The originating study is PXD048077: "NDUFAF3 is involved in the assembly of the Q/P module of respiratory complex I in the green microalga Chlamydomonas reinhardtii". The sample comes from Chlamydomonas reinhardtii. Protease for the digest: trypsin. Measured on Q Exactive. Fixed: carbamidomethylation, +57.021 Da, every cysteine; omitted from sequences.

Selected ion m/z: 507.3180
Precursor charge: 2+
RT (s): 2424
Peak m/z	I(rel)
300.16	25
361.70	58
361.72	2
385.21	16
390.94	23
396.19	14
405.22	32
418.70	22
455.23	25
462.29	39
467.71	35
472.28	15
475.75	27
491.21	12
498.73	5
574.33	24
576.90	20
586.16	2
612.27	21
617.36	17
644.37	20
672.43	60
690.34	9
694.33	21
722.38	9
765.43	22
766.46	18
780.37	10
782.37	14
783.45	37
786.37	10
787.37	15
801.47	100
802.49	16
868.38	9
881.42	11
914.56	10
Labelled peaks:
- y_4, 462.29
- y_6, 672.43
- y_7, 801.47
- y_8, 914.56
- b_7, 766.46
- y_7-H2O, 783.45
First choice: VIEPITLTK
Confidence in the match: high, 99%
PTMs: none; Cleavages seen: 5 of 8; Protein match: Band 7 domain-containing protein (CHLRE_02g095080v5, A0A2K3E1N9); Protein positions: 162-170; Taxon: Chlamydomonas reinhardtii